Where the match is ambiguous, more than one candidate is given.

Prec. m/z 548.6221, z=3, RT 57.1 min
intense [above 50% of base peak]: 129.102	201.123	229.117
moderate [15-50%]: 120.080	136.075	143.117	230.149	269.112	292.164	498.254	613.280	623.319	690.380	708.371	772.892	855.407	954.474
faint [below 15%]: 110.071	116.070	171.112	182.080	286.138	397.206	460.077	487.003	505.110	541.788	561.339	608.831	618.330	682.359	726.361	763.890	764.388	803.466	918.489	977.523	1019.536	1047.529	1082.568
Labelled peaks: {"182.080": "y1+", "269.112": "y2+", "397.206": "y3+", "498.254": "y4+", "613.280": "y5+", "726.361": "y6+", "855.407": "y7+", "954.474": "y8+", "1082.568": "y9+", "541.788": "y9++", "623.319": "y10++", "708.371": "y12++", "772.892": "y13++", "229.117": "b2+", "286.138": "b3+", "690.380": "b6+", "918.489": "b8+", "763.890": "y13-H2O++", "201.123": "a2+", "143.117": "GI-CO internal", "171.112": "GI internal", "230.149": "TK internal", "292.164": "YK internal", "136.075": "imm Y", "764.388": "y13-H2O++ isotope"}
Putative peptide: VEGIYKVEIDTKSY
Confidence in the match: 0.65
Also possible: VEGLYKVELDTKSY - 0.30
Measured neutral mass: 1642.844 Da

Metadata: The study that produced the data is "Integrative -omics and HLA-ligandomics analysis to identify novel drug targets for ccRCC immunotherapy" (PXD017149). Species sampled: Homo sapiens. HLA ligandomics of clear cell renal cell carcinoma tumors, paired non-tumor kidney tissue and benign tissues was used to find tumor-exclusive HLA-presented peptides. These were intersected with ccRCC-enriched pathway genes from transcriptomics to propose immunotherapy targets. The peptides were not produced by a protease digestion step. Spectra were recorded on LTQ Orbitrap using HCD fragmentation.